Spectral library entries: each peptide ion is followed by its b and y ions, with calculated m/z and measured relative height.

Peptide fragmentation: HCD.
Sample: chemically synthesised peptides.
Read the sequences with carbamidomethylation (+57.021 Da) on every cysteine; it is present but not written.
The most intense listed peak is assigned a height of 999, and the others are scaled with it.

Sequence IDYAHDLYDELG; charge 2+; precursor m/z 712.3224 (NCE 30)
m/z: 189.123 | y: 480 | annotation: y2
m/z: 229.118 | y: 170 | annotation: b2
m/z: 318.166 | y: 20 | annotation: y3
m/z: 358.156 | y: 50 | annotation: b6++
m/z: 392.182 | y: 50 | annotation: b3
m/z: 414.698 | y: 20 | annotation: b7++
m/z: 553.743 | y: 240 | annotation: b9++
m/z: 596.256 | y: 20 | annotation: y5
m/z: 600.278 | y: 180 | annotation: b5
m/z: 618.264 | y: 50 | annotation: b10++
m/z: 715.305 | y: 380 | annotation: b6
m/z: 828.389 | y: 440 | annotation: b7
m/z: 991.452 | y: 260 | annotation: b8
m/z: 1106.479 | y: 549 | annotation: b9
m/z: 1235.521 | y: 999 | annotation: b10

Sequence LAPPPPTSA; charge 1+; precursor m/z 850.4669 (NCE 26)
m/z: 379.234 | y: 10 | annotation: b4
m/z: 472.240 | y: 140 | annotation: y5
m/z: 569.293 | y: 130 | annotation: y6
m/z: 666.346 | y: 999 | annotation: y7

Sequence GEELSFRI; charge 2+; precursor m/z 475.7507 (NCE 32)
m/z: 132.102 | y: 130 | annotation: y1
m/z: 187.071 | y: 589 | annotation: b2
m/z: 261.655 | y: 30 | annotation: y4++
m/z: 288.203 | y: 100 | annotation: y2
m/z: 316.114 | y: 200 | annotation: b3
m/z: 318.197 | y: 20 | annotation: y5++
m/z: 410.203 | y: 20 | annotation: b7++
m/z: 435.271 | y: 200 | annotation: y3
m/z: 522.303 | y: 999 | annotation: y4
m/z: 635.388 | y: 559 | annotation: y5
m/z: 764.430 | y: 629 | annotation: y6
m/z: 819.400 | y: 20 | annotation: b7

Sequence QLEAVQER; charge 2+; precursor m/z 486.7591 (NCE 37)
m/z: 175.119 | y: 370 | annotation: y1
m/z: 242.150 | y: 40 | annotation: b2
m/z: 266.148 | y: 20 | annotation: y4++
m/z: 304.162 | y: 140 | annotation: y2
m/z: 371.193 | y: 20 | annotation: b3
m/z: 432.220 | y: 480 | annotation: y3
m/z: 531.289 | y: 440 | annotation: y4
m/z: 602.326 | y: 739 | annotation: y5
m/z: 731.368 | y: 999 | annotation: y6
m/z: 844.452 | y: 130 | annotation: y7

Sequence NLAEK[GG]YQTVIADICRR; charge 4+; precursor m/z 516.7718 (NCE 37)
m/z: 175.119 | y: 330 | annotation: y1
m/z: 228.134 | y: 320 | annotation: b2
m/z: 299.171 | y: 120 | annotation: b3
m/z: 302.671 | y: 579 | annotation: y4++
m/z: 395.703 | y: 130 | annotation: y6++
m/z: 452.245 | y: 500 | annotation: y7++
m/z: 501.779 | y: 420 | annotation: y8++
m/z: 552.303 | y: 999 | annotation: y9++
m/z: 604.335 | y: 150 | annotation: y4
m/z: 616.332 | y: 559 | annotation: y10++
m/z: 697.864 | y: 889 | annotation: y11++
m/z: 719.362 | y: 70 | annotation: y5
m/z: 790.399 | y: 160 | annotation: y6
m/z: 818.933 | y: 240 | annotation: y12++

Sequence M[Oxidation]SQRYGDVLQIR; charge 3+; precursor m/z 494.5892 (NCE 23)
m/z: 175.119 | y: 60 | annotation: y1
m/z: 208.634 | y: 40 | annotation: y3++
m/z: 235.075 | y: 90 | annotation: b2
m/z: 260.121 | y: 60 | annotation: b4++
m/z: 265.176 | y: 240 | annotation: y4++
m/z: 288.203 | y: 160 | annotation: y2
m/z: 314.711 | y: 80 | annotation: y5++
m/z: 341.652 | y: 10 | annotation: b5++
m/z: 363.133 | y: 40 | annotation: b3
m/z: 370.163 | y: 120 | annotation: b6++
m/z: 416.262 | y: 789 | annotation: y3
m/z: 427.677 | y: 509 | annotation: b7++
m/z: 477.211 | y: 280 | annotation: b8++
m/z: 519.234 | y: 40 | annotation: b4
m/z: 529.346 | y: 999 | annotation: y4
m/z: 533.753 | y: 60 | annotation: b9++
m/z: 560.317 | y: 200 | annotation: y9++
m/z: 597.782 | y: 50 | annotation: b10++
m/z: 624.346 | y: 480 | annotation: y10++
m/z: 628.414 | y: 230 | annotation: y5
m/z: 667.862 | y: 559 | annotation: y11++
m/z: 682.298 | y: 40 | annotation: b5
m/z: 739.319 | y: 50 | annotation: b6
m/z: 743.441 | y: 140 | annotation: y6
m/z: 800.462 | y: 110 | annotation: y7
m/z: 854.346 | y: 350 | annotation: b7
m/z: 953.415 | y: 220 | annotation: b8
m/z: 963.526 | y: 40 | annotation: y8
m/z: 1066.499 | y: 10 | annotation: b9